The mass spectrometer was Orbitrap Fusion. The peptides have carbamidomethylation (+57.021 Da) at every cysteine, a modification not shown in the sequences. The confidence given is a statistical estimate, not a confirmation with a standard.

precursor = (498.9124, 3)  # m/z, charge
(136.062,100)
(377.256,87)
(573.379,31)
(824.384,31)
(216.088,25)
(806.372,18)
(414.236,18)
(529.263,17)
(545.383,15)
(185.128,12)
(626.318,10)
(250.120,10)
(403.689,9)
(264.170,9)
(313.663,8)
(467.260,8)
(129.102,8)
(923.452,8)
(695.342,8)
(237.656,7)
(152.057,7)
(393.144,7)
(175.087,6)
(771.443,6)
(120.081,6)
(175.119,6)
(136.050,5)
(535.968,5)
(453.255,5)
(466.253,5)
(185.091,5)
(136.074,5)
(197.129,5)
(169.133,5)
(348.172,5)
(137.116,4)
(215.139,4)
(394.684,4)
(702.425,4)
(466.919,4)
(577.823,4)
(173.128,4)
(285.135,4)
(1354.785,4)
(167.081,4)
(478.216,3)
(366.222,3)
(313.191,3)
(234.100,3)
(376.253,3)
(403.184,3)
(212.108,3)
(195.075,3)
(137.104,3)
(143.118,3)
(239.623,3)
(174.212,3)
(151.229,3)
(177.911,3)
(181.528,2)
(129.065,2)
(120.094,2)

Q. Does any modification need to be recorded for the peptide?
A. Yes: a heavy SILAC label on R1, phosphorylation on S7 and a heavy SILAC label on R12.

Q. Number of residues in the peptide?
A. 12 residues.

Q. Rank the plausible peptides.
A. R(+10.01)PLPVES(+79.97)PDTQR(+10.01) - 0.99

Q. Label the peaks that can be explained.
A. b3 = 377.256, b5 = 573.379, y7-H3PO4 = 824.384, y3 = 414.236, y4 = 529.263, a5 = 545.383, y1 = 185.128, y5 = 626.318, b2 = 264.170, y5++ = 313.663, y8-H3PO4 = 923.452, y6-H3PO4 = 695.342, b4++ = 237.656, b7-H3PO4 = 771.443, precursor-H3PO4+++ = 466.253, internal PV = 197.129, internal PV-CO = 169.133, y6-H3PO4++ = 348.172, b6 = 702.425, y2 = 313.191

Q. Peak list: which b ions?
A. b2, b3, b4, b5 and b6.

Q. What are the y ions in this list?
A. y1, y2, y3, y4 and y5.

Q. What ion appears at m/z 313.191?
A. Peak at m/z 313.191, assigned y2: the last 2 residues (QR), charge 1+.